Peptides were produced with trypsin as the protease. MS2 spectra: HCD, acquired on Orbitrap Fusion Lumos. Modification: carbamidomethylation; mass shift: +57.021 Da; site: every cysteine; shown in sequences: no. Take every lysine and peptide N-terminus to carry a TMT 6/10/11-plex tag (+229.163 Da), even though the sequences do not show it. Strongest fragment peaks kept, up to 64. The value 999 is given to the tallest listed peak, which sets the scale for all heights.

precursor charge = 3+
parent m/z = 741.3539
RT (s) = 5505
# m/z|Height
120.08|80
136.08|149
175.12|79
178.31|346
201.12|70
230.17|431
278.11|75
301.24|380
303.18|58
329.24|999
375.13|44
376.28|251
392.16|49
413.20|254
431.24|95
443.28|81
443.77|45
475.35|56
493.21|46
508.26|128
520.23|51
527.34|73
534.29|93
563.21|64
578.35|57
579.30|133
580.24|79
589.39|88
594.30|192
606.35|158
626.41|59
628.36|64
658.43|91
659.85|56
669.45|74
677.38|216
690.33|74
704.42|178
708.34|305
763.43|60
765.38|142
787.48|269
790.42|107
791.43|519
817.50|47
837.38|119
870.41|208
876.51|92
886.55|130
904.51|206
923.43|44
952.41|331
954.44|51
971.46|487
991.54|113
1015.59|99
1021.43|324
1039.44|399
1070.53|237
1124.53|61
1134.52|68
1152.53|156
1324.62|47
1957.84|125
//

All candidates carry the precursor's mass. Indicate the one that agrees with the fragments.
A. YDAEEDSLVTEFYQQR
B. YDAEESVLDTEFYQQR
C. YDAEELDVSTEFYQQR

Answer: A
Looking at matched b and y ions, we get 14 for A, 10 for B and 10 for C.

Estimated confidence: 99%
Assignments: immonium F 120.08, immonium Y 136.08, y1 175.12, tag ion 230.17, y2 303.18, y3 431.24, b2 508.26, b3 579.30, y4 594.30, b4-18 690.33, b4 708.34, b5 837.38, y6 870.41, b6 952.41, y7-17 954.44, y7 971.46, b7-18 1021.43, b7 1039.44, y8 1070.53, a8 1124.53, b8-18 1134.52, b8 1152.53